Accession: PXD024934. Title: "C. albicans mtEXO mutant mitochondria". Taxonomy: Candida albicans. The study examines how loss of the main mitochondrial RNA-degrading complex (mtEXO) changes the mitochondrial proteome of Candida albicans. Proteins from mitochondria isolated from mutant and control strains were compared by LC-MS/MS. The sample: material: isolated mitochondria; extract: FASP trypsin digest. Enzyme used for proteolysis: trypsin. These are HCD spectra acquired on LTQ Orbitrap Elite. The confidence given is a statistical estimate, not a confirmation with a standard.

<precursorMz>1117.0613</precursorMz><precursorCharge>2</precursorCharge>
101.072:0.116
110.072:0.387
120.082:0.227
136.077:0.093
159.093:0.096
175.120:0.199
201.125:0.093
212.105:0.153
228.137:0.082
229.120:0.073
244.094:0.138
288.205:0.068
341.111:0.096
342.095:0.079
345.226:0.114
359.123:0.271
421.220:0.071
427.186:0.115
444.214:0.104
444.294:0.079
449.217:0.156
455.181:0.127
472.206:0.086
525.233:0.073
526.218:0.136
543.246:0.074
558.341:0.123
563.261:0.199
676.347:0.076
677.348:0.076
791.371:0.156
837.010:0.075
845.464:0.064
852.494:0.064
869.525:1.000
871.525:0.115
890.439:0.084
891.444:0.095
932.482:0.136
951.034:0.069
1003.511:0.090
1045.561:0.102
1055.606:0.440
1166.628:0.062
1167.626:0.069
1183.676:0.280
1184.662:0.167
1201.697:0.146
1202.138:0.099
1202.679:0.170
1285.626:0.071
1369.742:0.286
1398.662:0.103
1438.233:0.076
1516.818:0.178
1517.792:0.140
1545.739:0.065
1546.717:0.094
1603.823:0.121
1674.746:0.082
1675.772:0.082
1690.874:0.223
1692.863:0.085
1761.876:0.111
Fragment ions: 175.12 y1; 288.21 y2; 345.23 y3; 444.29 y4; 558.34 y5; 869.53 y8; 1055.61 y9; 1183.68 y10; 1369.74 y11; 1516.82 y12; 1603.82 y13; 1690.87 y14; 244.09 b2; 359.12 b3; 472.21 b4; 543.25 b5; 1675.77 b14; 852.49 y8-NH3; 1166.63 y10-NH3; 341.11 b3-H2O; 342.10 b3-NH3; 455.18 b4-NH3; 525.23 b5-H2O; 526.22 b5-NH3; 101.07 a1; 444.21 a4; 201.13 internal DL-CO; 228.14 internal LN; 229.12 internal DL; 120.08 F immonium; 159.09 W immonium; 1167.63 y10-NH3 13C
Plausible peptides:
1. QDDLASSFWQWPTLNVGIR	99%
Modifications: none
Formula: C102H149N27O30
Theoretical neutral mass: 2232.0964 Da
Precursor mass error: +5.2 ppm
Cleavages seen: 15 of 18
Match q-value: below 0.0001
Protein's organism: Candida albicans
Order not fixed by the main ion series: Q1-D2, P12-L14